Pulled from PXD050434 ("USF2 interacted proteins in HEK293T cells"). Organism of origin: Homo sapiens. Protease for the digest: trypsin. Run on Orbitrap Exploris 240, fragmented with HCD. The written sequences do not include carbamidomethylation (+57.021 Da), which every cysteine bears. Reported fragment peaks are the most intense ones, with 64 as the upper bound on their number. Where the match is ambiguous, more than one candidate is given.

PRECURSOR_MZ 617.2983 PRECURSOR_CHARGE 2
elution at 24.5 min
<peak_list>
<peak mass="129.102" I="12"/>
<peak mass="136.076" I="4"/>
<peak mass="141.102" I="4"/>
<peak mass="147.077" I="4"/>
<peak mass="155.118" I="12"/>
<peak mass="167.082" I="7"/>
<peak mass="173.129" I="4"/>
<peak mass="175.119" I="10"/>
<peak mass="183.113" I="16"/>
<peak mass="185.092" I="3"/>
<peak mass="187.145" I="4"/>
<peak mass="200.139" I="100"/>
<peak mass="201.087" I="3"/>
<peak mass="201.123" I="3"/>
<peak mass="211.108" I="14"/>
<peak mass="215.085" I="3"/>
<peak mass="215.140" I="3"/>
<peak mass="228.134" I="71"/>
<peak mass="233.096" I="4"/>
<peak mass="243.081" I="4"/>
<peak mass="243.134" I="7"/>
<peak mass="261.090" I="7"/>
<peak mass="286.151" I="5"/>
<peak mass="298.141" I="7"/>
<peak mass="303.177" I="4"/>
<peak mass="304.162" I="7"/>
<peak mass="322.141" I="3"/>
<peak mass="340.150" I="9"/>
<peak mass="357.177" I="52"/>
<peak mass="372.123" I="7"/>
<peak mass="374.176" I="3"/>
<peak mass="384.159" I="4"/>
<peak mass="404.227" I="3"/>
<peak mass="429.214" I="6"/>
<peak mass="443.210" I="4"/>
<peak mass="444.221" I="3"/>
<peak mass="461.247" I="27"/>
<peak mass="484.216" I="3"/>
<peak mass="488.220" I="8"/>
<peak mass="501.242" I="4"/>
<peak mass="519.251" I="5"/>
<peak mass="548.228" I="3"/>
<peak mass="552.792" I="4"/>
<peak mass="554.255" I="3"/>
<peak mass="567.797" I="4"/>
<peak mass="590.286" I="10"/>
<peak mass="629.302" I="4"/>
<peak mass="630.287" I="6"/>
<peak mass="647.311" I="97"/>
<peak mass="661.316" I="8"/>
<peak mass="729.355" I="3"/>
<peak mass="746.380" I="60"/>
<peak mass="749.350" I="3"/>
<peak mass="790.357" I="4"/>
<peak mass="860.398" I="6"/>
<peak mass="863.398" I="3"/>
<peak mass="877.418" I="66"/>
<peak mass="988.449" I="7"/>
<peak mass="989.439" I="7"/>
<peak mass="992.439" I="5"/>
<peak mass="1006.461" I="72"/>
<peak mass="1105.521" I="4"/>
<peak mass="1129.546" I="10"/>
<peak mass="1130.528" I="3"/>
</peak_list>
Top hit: NLEMVGEGTRQ (near certain, 99%)
Molecular formula: C49H84N16O19S; Theoretical neutral mass: 1232.5819 Da; Precursor error: +0.1 ppm; Explained intensity: 78%; Backbone bonds with an ion: 9 of 10; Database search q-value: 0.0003; Source protein: Upstream stimulatory factor 2 (USF2, Q15853); Protein positions: 336-346; Taxon: Homo sapiens
Peak identities:
147.077	y1
303.177	y2
404.227	y3
461.247	y4
590.286	y5
647.311	y6
746.380	y7
877.418	y8
1006.461	y9
228.134	b2
357.177	b3
488.220	b4
286.151	y2-NH3
444.221	y4-NH3
629.302	y6-H2O
630.287	y6-NH3
729.355	y7-NH3
860.398	y8-NH3
988.449	y9-H2O
989.439	y9-NH3
211.108	b2-NH3
340.150	b3-NH3
200.139	a2
215.140	internal-LE-CO
233.096	internal-EM-CO
243.081	internal-EM-H2O
243.134	internal-LE
261.090	internal-EM
374.176	internal-LEM